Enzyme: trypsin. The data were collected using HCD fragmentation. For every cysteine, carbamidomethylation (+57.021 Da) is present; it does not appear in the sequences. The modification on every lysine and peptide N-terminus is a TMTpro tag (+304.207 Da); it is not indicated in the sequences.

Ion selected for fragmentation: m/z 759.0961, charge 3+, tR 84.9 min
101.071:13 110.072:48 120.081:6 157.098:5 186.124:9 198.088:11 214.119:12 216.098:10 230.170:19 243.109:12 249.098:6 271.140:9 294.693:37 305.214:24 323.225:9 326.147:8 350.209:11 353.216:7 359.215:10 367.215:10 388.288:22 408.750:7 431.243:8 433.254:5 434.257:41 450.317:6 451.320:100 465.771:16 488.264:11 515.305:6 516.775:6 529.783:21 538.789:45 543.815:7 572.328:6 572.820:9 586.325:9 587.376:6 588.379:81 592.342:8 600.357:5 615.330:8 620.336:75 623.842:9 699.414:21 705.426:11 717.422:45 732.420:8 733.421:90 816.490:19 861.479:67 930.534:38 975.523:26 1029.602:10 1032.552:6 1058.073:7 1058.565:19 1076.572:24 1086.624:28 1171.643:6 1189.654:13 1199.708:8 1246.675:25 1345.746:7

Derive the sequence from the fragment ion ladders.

The 3+ precursor at m/z 759.0961 corresponds to a neutral mass of 2274.266 Da.

y ladder as read from the C-terminus, with water plus a proton (19.018) as the base:
y1 451.320: +432.302 = K(+304.21)
y2 588.379: +137.059 = H
y3 717.422: +129.043 = E
y4 816.490: +99.068 = V
y5 930.534: +114.044 = N
y6 1029.602: +99.068 = V
y7 1086.624: +57.022 = G
y8 1199.708: +113.084 = L/I
Subtracting the last y ion from MH+: 1075.57 = an unresolved gap

b ladder, starting at 1.007 for a proton, read from the N-terminus:
b1 434.257: +433.250 = E with the terminal +304.21
b2 620.336: +186.079 = W
b3 733.421: +113.085 = L/I
b4 861.479: +128.058 = Q
b5 975.523: +114.044 = N
b6 1076.572: +101.049 = T
b7 1189.654: +113.082 = L/I
b8 1246.675: +57.021 = G
b9 1345.746: +99.071 = V

Record: peptide EWIQNTLGVNVEHK, matched; mass 2274.262 Da, calculated. The masses do not tell L from I, so that choice is not read from the ladders.

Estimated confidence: 0.99
Peaks accounted for:
451.320  y1
588.379  y2
294.693  y2(2+)
717.422  y3
359.215  y3(2+)
816.490  y4
408.750  y4(2+)
930.534  y5
465.771  y5(2+)
1029.602  y6
515.305  y6(2+)
1086.624  y7
543.815  y7(2+)
1199.708  y8
600.357  y8(2+)
434.257  b1
620.336  b2
733.421  b3
861.479  b4
975.523  b5
1076.572  b6
1189.654  b7
1246.675  b8
1345.746  b9
699.414  y3-18
350.209  y3-18(2+)
1058.565  b6-18
1171.643  b7-18
592.342  a2
705.426  a3
157.098  GV internal
186.124  VN-28 internal
198.088  NT-18 internal
214.119  VN internal
216.098  NT internal
243.109  QN internal
271.140  GVN internal
101.071  immonium Q
110.072  immonium H
305.214  cleaved tag